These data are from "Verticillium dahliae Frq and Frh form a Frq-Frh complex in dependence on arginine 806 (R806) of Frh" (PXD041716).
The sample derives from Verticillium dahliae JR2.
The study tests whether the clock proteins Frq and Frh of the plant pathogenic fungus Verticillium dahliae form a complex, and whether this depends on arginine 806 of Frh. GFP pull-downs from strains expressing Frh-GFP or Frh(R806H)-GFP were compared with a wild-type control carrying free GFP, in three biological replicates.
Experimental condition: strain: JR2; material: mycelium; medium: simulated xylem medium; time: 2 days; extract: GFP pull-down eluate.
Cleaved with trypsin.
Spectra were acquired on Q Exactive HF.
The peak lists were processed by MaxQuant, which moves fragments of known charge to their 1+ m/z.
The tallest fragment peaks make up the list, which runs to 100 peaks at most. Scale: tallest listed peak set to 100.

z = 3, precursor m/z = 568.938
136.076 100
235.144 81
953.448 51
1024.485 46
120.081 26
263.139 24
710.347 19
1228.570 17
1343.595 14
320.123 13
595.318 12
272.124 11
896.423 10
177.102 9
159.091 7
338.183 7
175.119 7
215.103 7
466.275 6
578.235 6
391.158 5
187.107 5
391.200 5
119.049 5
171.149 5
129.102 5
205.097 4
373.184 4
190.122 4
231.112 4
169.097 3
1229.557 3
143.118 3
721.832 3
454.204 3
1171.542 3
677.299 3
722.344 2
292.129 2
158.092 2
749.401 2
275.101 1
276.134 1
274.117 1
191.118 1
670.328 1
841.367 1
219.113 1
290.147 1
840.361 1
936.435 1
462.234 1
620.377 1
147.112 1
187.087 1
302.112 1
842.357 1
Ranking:
- YVVDGFAGWDEKYR | 99%
Modifications: none
Elemental formula: C80H109N19O23
Calculated mass: 1703.7944 Da
Residues the ladder does not order: Y1-V2
Peak annotations:
mz,ion
136.076,Y immonium
235.144,a2
953.448,y7
1024.485,y8
120.081,F immonium
263.139,b2
710.347,y5
1228.570,y10
1343.595,y11
320.123,internal DGF
595.318,y4
272.124,internal VDG
896.423,y6
177.102,internal GF-CO
159.091,W immonium
338.183,y2
175.119,y1
215.103,internal VD
466.275,y3
391.158,internal DGFA
187.107,internal VD-CO
205.097,internal GF
721.832,y12^2
1171.542,y9
158.092,y1-NH3
276.134,internal GFA
274.117,internal WD-CO
191.118,internal FA-CO
219.113,internal FA
936.435,y7-NH3
302.112,internal WD